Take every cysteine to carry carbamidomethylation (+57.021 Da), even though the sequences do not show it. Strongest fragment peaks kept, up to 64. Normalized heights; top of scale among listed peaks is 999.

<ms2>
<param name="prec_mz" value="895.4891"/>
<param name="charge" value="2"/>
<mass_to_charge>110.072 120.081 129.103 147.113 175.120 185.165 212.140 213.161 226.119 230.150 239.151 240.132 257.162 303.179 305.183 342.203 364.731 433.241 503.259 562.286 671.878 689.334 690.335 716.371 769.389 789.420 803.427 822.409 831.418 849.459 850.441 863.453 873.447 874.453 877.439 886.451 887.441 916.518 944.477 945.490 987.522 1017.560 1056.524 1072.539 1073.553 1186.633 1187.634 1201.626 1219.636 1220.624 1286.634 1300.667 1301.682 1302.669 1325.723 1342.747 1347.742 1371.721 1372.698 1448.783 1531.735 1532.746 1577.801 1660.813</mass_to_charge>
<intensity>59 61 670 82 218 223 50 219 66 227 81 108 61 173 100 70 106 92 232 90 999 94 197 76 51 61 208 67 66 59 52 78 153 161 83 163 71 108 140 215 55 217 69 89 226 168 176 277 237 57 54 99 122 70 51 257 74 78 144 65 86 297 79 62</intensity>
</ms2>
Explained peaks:
y1 +K 147.113
y3 +GT 305.183
y4 +Q 433.241
y5 +E 562.286
y6 +Q 690.335
y7 +L 803.427
y8 +L 916.518
y9 +T 1017.560
y10 +W[Oxidation] 1219.636
y11 +K 1347.742
y12 +T 1448.783
y13 +E 1577.801
y13++ 789.420
b2 +VL 213.161
b3 +E 342.203
y1-H2O 129.103
y2-H2O 230.150
y10-H2O 1201.626
y12-NH3++ 716.371
a2 185.165
Possible peptides: {"VLETKW[Oxidation]TLLQEQGTK": "90%"}
Elemental formula: C80H132N20O26
Calculated monoisotopic mass: 1788.9622 Da
Precursor error: +0.8 ppm
Matched intensity: 37%
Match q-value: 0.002
Taxon: Homo sapiens
Precursor neutral mass: 1788.964 Da
Residues whose order the peaks leave open: V1-L2, G13-T14

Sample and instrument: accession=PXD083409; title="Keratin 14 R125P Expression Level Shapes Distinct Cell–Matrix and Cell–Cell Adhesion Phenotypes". Organism of origin: Homo sapiens. The sample: material: integrin adhesion complexes from keratinocytes; time: 72 h culture; extract: DTBP-crosslinked integrin adhesion complex isolation, in-gel trypsin digestion. The sample was digested using trypsin. The instrument was Q Exactive HF.